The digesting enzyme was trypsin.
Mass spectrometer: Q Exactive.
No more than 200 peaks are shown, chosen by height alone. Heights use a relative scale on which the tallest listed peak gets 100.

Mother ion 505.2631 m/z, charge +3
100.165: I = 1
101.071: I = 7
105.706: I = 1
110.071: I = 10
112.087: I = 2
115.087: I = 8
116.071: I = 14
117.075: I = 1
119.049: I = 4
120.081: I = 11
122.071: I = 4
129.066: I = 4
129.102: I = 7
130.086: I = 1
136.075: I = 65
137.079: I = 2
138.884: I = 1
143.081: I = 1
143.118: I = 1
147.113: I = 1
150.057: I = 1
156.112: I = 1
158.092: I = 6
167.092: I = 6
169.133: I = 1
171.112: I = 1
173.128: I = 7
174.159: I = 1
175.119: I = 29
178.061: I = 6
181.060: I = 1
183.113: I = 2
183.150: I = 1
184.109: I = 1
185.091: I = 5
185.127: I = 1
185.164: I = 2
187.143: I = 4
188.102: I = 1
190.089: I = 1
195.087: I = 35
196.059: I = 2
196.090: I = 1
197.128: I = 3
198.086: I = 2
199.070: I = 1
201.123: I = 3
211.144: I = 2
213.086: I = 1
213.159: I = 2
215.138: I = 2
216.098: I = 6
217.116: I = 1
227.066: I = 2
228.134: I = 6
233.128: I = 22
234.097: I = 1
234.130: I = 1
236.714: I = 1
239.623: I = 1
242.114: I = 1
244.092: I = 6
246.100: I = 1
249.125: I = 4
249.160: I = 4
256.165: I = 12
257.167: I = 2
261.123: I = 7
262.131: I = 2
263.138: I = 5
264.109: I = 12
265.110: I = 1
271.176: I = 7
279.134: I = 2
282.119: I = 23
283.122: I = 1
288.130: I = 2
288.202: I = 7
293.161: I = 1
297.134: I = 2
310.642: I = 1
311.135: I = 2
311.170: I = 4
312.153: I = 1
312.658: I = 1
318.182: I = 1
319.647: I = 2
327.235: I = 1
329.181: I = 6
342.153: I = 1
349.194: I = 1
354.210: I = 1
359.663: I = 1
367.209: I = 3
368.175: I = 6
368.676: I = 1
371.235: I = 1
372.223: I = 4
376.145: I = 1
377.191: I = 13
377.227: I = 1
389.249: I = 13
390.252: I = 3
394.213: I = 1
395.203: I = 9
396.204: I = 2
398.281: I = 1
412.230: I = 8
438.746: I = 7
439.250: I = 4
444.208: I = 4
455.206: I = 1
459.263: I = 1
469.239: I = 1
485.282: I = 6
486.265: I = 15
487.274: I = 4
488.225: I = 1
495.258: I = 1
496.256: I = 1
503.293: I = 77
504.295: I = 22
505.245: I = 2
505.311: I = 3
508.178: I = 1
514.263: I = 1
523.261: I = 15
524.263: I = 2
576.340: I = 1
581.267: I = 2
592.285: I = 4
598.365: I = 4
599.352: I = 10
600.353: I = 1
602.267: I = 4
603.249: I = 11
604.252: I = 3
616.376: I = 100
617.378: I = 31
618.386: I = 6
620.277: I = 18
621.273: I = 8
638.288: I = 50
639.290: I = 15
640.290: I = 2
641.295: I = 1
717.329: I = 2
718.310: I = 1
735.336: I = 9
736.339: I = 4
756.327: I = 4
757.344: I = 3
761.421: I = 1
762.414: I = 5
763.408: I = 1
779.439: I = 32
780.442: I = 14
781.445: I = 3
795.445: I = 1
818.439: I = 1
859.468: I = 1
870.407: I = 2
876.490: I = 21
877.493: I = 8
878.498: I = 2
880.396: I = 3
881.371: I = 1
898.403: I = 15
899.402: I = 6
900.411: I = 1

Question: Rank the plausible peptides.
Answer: GHSLQDPYLNTLR (confidence 0.99)

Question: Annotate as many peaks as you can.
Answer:
616.38,y5
503.29,y4
136.08,imm. Y
638.29,b6
195.09,b2
779.44,y6
617.38,y5 iso1
175.12,y1
282.12,b3
233.13,int. PY-CO
504.30,y4 iso1
876.49,y7
620.28,b6-H2O
639.29,b6 iso1
523.26,b5
898.40,b8
486.27,y4-NH3
780.44,y6 iso1
389.25,y3
377.19,b4-H2O
264.11,b3-H2O
110.07,imm. H
599.35,y5-NH3
735.34,b7
395.20,b4
877.49,y7 iso1
101.07,imm. Q
261.12,int. PY
271.18,y2-NH3
438.75,y7²⁺
173.13,int. SL-CO
288.20,y2
167.09,a2
899.40,b8 iso1
216.10,int. NT
158.09,y1-NH3
368.18,b7²⁺
485.28,y4-H2O
244.09,int. QD
329.18,int. SLQ
228.13,int. LN
618.39,y5 iso2
185.09,int. DP-CO
762.41,y6-NH3
187.14,int. TL-CO
439.25,y7²⁺ iso1
311.17,int. SLQ-H2O
598.37,y5-H2O
736.34,b7 iso1
372.22,y3-NH3
444.21,int. SLQD
390.25,y3 iso1
781.45,y6 iso2
880.40,b8-H2O
367.21,a4
197.13,int. TL-H2O
201.12,int. SL
215.14,int. TL
183.11,int. SL-H2O
640.29,b6 iso2
878.50,y7 iso2
137.08,imm. Y iso1
870.41,a8
524.26,b5 iso1
311.14,b6-NH3²⁺
319.65,b6²⁺
717.33,b7-H2O
198.09,int. NT-H2O
262.13,b5²⁺
112.09,imm. R-NH3
396.20,b4 iso1
600.35,y5-NH3 iso1
213.09,int. DP
718.31,b7-NH3
881.37,b8-NH3
188.10,int. NT-CO
196.09,b2 iso1
359.66,b7-NH3²⁺
368.68,b7²⁺ iso1
234.13,int. PY-CO iso1
641.30,b6 iso3
900.41,b8 iso2
371.24,y3-H2O
859.47,y7-NH3
310.64,b6-H2O²⁺
283.12,b3 iso1
265.11,b3-H2O iso1

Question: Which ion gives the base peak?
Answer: What appears at m/z 616.376 is y5, namely the last 5 residues (LNTLR), charge 1+.

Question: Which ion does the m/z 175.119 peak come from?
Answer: mz=175.119; ion=y1; description=the last residue (R), charge 1+

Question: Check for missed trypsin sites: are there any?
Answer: There are none.